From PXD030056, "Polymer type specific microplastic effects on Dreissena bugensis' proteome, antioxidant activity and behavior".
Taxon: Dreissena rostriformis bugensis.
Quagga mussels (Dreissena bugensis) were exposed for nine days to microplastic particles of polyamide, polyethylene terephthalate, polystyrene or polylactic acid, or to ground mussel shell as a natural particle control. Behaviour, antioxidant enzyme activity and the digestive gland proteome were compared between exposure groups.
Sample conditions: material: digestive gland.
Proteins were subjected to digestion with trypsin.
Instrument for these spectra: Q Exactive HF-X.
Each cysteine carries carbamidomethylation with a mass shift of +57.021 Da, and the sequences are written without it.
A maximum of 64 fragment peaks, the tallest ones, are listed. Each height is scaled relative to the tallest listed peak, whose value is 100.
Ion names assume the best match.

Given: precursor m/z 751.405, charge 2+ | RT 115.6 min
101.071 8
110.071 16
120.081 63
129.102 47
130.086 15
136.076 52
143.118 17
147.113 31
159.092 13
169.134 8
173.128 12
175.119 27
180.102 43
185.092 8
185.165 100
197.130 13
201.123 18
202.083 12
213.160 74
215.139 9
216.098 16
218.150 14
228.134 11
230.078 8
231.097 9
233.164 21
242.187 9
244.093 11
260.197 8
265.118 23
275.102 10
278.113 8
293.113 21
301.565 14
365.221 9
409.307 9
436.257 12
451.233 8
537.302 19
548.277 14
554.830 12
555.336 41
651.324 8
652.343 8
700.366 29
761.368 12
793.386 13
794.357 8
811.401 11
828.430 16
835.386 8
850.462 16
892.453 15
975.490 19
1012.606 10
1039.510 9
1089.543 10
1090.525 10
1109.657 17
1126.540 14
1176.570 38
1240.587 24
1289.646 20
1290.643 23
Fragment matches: 101.071 imm. Q; 120.081 imm. F; 129.102 y1-H2O; 130.086 y1-NH3; 136.076 imm. Y; 147.113 y1; 185.165 a2; 201.123 y2-NH3; 202.083 SN internal; 213.160 b2; 218.150 y2; 265.118 YT internal; 365.221 y3; 436.257 y4; 537.302 y5; 700.366 y6; 811.401 y7-NH3; 828.430 y7; 975.490 y8; 1089.543 y9; 1176.570 y10; 1289.646 y11; 1290.643 y11 iso1
Proposed sequence: LVLSNFQYTAFAK
Confidence in the match: 0.99
Mods: none
Calculated monoisotopic mass: 1500.7977 Da
Share of listed intensity explained: 54%
Protein match: Lysosome-associated membrane glycoprotein 1 (DPMN_139399, A0A9D4G5N4)
Protein positions: 353-365
Termini: one end was not made by the enzyme
Order taken from the database: L1-V2